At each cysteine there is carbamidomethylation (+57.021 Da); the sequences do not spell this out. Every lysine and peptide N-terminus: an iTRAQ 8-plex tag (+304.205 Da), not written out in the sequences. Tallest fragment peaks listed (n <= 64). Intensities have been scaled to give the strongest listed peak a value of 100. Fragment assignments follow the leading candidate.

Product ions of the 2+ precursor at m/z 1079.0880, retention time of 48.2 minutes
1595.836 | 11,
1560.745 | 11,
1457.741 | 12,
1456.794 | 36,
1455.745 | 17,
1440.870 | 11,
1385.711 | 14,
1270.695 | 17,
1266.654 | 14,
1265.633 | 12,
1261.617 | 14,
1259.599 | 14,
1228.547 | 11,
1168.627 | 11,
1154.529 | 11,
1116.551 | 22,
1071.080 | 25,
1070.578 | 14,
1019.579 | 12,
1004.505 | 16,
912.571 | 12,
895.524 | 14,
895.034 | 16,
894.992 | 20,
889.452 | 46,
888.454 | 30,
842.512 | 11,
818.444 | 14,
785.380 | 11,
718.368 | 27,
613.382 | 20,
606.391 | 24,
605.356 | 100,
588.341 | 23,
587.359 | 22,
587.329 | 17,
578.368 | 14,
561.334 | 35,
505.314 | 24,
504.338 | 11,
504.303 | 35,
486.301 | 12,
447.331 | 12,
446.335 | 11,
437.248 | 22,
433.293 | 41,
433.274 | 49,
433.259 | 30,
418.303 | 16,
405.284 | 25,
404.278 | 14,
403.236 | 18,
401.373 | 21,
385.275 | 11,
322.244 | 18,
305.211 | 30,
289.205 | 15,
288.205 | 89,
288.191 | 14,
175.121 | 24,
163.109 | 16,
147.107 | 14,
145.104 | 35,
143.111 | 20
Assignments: 605.356 = b3, 288.205 = y2, 433.274 = b1, 504.303 = b2, 305.211 = whole tag, 888.454 = y7, 405.284 = a1, 1071.080 = precursor-NH3 2+ M+1, 175.121 = y1, 588.341 = b3-NH3, 1116.551 = y9, 403.236 = y3, 1455.745 = y12, 895.524 = b6-NH3, 1070.578 = precursor-NH3 2+, 486.301 = b2-H2O
Rank 1: QATPPIELDAVWEDIR [confident, 99%]
Elemental formula: C90[13C]7H153N24[15N]O30 | Theoretical neutral mass: 2156.1420 Da | Error: +9.0 ppm | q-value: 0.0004 | Precursor neutral mass: 2156.161 Da | Stretches of unproven order: P5-E7, L8-D9, A10-E13

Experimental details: Sample species: Felis catus. Sample details: time: 7 days post-infection. Proteins were cut into peptides with trypsin. The data come from TripleTOF 5600.